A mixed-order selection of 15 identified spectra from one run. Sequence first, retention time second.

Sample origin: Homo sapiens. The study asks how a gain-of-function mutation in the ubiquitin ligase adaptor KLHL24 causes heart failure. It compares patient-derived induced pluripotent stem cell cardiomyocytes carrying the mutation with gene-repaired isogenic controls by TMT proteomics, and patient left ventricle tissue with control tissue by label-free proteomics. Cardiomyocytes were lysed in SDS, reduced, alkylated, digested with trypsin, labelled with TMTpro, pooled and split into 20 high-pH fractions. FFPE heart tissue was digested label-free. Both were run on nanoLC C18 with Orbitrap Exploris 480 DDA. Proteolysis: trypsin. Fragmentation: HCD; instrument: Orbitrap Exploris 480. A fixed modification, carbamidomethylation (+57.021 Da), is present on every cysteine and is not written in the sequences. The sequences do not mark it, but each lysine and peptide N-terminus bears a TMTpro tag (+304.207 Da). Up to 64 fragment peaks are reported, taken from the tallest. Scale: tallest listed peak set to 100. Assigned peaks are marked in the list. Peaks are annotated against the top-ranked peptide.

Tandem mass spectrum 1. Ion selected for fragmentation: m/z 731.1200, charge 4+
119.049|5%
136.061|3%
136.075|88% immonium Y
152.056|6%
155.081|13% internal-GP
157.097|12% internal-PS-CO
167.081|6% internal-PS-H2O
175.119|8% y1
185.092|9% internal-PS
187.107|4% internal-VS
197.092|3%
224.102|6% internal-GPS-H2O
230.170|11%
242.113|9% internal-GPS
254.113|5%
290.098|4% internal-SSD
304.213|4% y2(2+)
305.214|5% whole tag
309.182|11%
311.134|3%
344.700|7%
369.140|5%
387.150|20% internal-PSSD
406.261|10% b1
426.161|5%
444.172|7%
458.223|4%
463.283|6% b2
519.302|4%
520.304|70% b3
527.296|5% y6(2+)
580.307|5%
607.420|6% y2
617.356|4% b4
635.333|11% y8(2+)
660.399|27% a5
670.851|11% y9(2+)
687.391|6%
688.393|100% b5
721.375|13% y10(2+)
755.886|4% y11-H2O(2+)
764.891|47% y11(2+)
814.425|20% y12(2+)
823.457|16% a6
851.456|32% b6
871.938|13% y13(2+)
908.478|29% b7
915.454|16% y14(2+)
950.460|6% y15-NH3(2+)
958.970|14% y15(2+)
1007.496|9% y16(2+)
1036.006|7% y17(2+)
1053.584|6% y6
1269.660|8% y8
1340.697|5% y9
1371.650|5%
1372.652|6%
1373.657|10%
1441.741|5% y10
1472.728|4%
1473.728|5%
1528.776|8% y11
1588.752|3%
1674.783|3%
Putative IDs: {"TGGPAYGPSSDVSTASETESEKR": 0.99}
tR = 67.9 min

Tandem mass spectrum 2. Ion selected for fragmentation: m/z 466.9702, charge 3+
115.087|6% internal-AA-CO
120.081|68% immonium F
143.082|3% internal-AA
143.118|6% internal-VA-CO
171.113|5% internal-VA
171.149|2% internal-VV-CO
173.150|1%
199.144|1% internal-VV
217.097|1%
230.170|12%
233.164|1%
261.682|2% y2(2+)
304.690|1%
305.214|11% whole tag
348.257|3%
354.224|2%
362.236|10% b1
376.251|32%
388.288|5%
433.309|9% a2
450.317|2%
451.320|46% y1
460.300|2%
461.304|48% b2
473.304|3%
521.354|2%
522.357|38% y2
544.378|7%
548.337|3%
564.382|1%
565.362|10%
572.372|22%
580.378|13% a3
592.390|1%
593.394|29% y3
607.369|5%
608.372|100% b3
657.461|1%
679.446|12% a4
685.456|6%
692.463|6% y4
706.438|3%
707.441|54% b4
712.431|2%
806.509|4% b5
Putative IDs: {"GVFVVAAK": 0.99}
tR = 96.5 min

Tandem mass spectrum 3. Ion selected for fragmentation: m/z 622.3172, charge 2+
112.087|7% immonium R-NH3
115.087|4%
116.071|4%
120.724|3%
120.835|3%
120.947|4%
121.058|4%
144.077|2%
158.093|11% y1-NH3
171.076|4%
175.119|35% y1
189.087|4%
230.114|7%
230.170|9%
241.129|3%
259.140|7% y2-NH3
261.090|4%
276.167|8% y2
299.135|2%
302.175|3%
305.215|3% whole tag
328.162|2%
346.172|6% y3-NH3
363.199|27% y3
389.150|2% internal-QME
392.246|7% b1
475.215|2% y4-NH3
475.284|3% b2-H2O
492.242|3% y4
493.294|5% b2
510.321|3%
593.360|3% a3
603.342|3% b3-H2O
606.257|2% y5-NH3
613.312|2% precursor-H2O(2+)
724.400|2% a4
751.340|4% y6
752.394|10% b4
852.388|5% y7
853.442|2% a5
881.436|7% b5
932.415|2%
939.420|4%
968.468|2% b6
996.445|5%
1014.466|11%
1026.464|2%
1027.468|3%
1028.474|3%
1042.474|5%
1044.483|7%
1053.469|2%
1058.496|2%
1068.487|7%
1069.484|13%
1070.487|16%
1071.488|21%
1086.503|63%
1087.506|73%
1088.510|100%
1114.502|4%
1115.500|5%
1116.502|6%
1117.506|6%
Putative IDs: {"STQMESTR": 0.99}
tR = 41.7 min

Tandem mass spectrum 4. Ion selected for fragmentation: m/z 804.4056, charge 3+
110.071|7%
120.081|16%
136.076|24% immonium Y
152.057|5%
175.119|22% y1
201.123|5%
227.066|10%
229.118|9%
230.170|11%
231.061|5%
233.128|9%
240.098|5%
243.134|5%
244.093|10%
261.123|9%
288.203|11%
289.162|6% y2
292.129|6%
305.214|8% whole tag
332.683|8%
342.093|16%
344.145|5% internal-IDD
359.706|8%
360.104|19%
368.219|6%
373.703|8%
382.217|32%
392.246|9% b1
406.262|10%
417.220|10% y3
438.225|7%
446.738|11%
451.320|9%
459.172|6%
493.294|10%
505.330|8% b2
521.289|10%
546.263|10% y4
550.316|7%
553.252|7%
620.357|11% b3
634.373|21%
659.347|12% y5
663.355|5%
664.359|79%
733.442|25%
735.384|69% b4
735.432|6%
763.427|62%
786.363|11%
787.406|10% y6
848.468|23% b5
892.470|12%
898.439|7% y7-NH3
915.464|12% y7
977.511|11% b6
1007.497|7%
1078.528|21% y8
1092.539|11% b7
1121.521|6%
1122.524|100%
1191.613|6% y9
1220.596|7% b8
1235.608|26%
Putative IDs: {"SIDDLEDQLYQQLEQNR": 0.99}
tR = 122.3 min

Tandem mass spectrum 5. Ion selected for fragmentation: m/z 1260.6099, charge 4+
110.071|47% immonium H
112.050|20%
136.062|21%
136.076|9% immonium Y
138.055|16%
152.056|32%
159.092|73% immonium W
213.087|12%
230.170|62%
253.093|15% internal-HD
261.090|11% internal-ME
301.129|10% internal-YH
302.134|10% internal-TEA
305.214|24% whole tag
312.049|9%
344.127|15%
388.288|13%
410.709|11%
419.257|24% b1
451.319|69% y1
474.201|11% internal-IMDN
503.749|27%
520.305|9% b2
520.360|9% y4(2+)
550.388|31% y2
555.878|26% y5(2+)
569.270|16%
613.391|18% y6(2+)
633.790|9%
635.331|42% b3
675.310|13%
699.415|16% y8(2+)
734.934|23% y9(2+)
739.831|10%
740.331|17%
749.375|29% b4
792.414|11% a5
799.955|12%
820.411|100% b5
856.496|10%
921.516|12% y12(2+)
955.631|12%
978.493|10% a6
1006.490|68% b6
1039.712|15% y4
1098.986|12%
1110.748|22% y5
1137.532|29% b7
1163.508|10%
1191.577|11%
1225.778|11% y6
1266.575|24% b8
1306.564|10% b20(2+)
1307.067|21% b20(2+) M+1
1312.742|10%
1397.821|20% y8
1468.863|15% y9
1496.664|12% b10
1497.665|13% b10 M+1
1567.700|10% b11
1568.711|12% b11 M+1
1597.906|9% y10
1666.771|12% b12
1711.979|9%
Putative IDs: {"NTDNAWMETEAVNYHDETGEIMDNLMLEAGDDAGKVK": 0.99}
tR = 127.2 min

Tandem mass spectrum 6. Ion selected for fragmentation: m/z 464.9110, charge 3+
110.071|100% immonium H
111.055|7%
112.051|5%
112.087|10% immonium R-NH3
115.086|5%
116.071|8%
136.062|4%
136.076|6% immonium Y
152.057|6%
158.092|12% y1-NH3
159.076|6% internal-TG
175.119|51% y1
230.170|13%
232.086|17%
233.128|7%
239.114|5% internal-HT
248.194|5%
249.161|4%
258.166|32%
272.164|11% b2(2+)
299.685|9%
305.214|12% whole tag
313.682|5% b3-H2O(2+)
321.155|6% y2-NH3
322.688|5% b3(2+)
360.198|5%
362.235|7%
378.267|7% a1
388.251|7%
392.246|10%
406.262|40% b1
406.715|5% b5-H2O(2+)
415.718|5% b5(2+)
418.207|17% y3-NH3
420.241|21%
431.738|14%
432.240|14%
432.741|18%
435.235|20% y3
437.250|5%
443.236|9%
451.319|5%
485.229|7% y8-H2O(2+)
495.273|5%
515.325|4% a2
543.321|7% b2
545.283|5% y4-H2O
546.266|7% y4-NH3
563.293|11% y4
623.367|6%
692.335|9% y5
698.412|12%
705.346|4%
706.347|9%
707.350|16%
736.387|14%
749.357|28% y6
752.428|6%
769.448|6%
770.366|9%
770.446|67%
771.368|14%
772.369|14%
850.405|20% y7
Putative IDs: {"THTGEQPYR": 0.99}
tR = 37.9 min

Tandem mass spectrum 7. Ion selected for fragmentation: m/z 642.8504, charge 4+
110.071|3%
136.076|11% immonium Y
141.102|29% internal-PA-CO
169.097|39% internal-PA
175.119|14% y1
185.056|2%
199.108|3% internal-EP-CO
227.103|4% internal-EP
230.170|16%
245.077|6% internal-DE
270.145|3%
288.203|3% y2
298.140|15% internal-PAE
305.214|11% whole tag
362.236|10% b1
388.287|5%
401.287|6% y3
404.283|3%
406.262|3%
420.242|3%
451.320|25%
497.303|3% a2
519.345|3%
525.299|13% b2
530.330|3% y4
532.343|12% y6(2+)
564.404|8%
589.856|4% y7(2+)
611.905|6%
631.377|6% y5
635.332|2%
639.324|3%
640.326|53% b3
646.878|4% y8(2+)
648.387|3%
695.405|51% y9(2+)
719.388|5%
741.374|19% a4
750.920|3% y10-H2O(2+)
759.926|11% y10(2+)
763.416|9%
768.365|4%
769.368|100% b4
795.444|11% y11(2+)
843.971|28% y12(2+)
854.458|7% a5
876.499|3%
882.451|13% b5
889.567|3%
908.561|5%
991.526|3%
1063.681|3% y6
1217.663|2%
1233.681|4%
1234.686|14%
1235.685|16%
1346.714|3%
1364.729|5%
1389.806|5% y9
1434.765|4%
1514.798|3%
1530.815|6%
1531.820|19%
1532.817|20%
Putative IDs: {"GYDEIPAEPNDKTEILR": 0.99}
tR = 90.9 min

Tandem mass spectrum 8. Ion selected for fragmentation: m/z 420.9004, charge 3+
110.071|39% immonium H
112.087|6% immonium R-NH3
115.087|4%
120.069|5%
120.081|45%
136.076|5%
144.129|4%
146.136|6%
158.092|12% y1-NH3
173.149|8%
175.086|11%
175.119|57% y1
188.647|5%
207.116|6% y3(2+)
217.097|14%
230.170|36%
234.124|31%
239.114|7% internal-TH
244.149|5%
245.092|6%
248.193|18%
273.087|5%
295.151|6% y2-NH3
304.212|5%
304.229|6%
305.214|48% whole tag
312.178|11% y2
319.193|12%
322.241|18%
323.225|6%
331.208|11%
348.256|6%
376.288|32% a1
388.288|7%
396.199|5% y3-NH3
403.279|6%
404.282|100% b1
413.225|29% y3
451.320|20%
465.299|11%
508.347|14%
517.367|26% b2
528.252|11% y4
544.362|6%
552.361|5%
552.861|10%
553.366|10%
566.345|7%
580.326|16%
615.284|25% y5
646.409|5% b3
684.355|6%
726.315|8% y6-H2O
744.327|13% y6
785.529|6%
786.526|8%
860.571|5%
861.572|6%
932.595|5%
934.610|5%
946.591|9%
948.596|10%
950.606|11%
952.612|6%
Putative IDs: {"VIESDTHR": 0.99}
tR = 49.4 min

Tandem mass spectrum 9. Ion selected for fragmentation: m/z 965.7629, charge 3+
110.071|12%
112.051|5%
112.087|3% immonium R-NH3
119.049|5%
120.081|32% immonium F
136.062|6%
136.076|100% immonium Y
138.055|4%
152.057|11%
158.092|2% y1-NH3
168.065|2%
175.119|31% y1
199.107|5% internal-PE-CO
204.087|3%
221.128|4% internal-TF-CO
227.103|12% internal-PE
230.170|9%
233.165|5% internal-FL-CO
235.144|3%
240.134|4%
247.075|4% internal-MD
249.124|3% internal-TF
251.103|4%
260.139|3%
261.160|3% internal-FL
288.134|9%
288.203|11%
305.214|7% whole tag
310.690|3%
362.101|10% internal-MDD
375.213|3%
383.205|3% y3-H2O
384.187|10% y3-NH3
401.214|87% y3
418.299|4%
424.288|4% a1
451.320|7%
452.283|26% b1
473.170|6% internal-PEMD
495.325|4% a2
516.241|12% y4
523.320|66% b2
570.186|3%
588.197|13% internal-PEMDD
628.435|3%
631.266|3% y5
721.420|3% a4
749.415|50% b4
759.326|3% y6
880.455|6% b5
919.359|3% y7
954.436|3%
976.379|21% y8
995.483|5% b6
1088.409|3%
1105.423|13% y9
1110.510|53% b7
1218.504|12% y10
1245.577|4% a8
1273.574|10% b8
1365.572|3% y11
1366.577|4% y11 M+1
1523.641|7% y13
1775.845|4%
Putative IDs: {"FAPEMDDYVGTFLEGCQDDPER": 0.99}
tR = 126.2 min

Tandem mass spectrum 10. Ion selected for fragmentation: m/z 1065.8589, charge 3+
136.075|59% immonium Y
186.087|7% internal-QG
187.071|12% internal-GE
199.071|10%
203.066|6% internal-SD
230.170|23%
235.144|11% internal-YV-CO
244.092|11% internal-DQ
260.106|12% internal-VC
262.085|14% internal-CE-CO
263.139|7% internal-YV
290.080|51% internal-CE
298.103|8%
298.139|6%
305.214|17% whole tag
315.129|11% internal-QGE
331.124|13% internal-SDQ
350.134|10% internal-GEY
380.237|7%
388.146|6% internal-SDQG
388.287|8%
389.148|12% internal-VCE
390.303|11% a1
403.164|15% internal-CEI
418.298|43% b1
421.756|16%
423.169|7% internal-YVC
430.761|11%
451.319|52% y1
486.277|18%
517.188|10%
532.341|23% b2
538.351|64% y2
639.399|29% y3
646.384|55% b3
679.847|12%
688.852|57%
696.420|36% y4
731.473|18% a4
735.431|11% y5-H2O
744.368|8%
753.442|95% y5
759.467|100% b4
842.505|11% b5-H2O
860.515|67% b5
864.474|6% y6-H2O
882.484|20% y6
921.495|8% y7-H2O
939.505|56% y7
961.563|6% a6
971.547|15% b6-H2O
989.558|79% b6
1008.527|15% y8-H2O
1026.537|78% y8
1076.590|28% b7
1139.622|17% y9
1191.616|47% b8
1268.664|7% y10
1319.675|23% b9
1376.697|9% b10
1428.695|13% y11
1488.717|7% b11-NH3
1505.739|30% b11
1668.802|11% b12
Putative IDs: {"INNLTESDQGEYVCEISGEGGTSK": 0.99}
tR = 95.6 min

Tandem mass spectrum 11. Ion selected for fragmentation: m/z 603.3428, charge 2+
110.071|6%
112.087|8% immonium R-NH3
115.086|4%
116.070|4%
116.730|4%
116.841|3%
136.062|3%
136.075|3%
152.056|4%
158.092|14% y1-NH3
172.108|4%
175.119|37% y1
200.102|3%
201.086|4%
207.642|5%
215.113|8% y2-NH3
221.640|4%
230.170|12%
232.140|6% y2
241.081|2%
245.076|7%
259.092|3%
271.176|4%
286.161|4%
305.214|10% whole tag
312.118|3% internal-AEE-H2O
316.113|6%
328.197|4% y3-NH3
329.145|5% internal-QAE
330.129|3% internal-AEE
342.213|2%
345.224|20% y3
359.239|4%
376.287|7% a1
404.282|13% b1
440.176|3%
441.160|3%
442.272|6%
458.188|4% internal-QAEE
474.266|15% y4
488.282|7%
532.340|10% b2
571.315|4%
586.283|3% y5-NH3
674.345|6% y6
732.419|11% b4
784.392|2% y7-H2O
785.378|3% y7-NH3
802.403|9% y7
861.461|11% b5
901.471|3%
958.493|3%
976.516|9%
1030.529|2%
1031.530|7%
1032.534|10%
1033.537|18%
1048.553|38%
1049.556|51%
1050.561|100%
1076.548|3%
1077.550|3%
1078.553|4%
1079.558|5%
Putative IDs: {"VQAEELGR": 0.99}
tR = 63.3 min

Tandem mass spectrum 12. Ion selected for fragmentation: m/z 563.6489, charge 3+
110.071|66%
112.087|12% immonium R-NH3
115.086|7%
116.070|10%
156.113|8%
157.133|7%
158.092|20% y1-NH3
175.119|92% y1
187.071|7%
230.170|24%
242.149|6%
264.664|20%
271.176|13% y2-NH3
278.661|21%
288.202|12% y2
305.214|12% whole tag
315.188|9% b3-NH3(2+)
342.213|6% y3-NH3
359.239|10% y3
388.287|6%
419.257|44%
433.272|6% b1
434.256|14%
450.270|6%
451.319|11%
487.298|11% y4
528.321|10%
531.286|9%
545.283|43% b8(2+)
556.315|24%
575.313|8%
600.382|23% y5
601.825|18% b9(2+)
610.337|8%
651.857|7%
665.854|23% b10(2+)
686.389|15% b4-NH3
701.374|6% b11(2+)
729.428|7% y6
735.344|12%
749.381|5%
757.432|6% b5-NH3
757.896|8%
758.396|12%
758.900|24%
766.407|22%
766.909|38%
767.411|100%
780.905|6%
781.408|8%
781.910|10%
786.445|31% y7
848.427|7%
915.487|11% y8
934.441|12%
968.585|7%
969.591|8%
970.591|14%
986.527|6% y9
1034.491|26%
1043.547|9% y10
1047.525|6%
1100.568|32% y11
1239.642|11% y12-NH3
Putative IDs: {"QRGGAEGELQALR": 0.99}
Likely also present: NHVGELCGETLR (3+), giving b2 556.315, y5 575.313, y6 735.344, y7 848.427, y9 1034.491
tR = 64.3 min

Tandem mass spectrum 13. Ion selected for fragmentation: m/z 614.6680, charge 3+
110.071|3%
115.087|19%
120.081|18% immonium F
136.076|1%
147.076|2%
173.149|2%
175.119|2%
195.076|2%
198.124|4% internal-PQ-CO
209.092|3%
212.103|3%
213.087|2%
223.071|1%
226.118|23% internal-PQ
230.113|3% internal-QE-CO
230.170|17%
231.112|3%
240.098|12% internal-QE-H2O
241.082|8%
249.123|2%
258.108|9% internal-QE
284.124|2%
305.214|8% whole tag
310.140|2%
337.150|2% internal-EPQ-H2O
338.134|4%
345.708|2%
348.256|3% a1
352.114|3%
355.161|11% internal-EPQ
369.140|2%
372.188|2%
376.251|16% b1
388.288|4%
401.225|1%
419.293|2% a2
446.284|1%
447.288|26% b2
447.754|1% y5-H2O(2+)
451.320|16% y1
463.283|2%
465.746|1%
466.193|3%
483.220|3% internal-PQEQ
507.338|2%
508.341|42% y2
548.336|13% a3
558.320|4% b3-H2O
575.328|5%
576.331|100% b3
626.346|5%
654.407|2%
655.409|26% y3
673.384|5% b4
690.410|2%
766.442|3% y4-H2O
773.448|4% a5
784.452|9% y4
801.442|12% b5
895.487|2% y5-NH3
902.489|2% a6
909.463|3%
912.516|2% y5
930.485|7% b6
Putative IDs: {"AAEPQEQEFGK": 0.99}
tR = 73.3 min

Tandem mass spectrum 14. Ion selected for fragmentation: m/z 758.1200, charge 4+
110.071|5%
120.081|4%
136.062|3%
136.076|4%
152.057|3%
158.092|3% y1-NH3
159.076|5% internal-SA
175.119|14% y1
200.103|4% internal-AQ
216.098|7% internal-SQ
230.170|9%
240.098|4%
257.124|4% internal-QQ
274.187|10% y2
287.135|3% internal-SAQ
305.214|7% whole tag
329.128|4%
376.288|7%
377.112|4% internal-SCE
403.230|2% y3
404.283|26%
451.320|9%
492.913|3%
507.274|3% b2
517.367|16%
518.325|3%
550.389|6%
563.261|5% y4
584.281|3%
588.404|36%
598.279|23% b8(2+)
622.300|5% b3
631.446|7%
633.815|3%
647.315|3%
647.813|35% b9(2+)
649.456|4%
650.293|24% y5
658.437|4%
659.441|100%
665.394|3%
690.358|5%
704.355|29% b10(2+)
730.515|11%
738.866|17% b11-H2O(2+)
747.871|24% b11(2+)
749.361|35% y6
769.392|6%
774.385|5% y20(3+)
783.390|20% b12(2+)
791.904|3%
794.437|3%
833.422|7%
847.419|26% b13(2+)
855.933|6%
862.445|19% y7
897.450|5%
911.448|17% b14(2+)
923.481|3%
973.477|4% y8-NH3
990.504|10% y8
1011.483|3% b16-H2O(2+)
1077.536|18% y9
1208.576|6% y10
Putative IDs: {"SDDSSRNEVISAQQMSQIVSCEVR": 0.99}
tR = 97.6 min

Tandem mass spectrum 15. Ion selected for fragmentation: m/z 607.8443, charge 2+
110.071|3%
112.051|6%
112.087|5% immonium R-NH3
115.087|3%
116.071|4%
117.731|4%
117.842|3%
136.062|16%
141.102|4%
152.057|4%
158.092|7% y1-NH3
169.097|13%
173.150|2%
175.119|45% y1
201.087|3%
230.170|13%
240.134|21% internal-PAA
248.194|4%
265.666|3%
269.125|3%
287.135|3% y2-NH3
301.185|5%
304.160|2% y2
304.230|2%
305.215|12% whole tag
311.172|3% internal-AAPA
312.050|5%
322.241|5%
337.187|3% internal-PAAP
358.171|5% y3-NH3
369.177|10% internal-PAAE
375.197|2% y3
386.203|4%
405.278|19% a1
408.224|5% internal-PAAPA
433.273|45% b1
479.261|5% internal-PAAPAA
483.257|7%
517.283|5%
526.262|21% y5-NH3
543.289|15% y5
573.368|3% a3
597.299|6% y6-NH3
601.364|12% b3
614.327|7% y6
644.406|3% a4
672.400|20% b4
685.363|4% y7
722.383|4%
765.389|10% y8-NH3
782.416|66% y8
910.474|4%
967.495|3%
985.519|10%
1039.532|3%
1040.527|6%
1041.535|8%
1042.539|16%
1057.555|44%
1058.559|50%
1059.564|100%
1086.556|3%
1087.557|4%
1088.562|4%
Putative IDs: {"QPAAPAAER": 0.99}
tR = 46.4 min